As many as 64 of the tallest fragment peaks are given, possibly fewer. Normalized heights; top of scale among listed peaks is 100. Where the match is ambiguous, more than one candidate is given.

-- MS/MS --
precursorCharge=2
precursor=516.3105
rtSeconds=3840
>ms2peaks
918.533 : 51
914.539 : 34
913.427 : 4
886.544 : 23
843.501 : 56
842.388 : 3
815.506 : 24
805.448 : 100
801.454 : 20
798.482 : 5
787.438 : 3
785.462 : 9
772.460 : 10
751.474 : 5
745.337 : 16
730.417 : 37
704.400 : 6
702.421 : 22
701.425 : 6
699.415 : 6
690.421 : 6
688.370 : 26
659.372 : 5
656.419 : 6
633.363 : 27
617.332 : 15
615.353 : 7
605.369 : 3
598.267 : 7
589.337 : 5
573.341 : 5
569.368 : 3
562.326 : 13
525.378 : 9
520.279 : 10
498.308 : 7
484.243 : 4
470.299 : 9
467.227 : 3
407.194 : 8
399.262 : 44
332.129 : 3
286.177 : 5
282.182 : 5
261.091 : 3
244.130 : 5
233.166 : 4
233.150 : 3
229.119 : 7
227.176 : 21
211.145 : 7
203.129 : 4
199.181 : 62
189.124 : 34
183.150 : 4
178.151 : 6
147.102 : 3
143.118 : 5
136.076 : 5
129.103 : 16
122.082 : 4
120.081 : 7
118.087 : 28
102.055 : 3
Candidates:
1. ILDKYPLAV | 99%
Modifications: none | Chemical formula: C50H82N10O13 | Theoretical neutral mass: 1030.6063 Da | Precursor error: +0.2 ppm | Backbone bonds with an ion: 8 of 8 | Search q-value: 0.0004 | Organism: Homo sapiens | Observed mass: 1030.606 Da | Residues whose order the peaks leave open: none
Fragment ions:
118.09,y1+ +V
189.12,y2+ +A
399.26,y4+ +PL
562.33,y5+ +Y
690.42,y6+ +K
805.45,y7+ +D
918.53,y8+ +L
227.18,b2+ +IL
470.30,b4+ +DK
633.36,b5+ +Y
730.42,b6+ +P
843.50,b7+ +L
914.54,b8+ +A
787.44,y7-H2O+
615.35,b5-H2O+
199.18,a2+
605.37,a5+
702.42,a6+
815.51,a7+
886.54,a8+
183.15,internal PL-CO
211.15,internal PL
229.12,internal LD
244.13,internal DK
282.18,internal PLA
407.19,internal DKY
520.28,internal LDKY
136.08,imm(Y)

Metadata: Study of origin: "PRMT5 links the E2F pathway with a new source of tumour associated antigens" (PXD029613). The sample derives from Homo sapiens. Sample details: strain: HCT116; material: colon cancer cells. Keep in mind that nobody digested this sample with a protease before measuring it. Spectra were acquired on Orbitrap Fusion Lumos.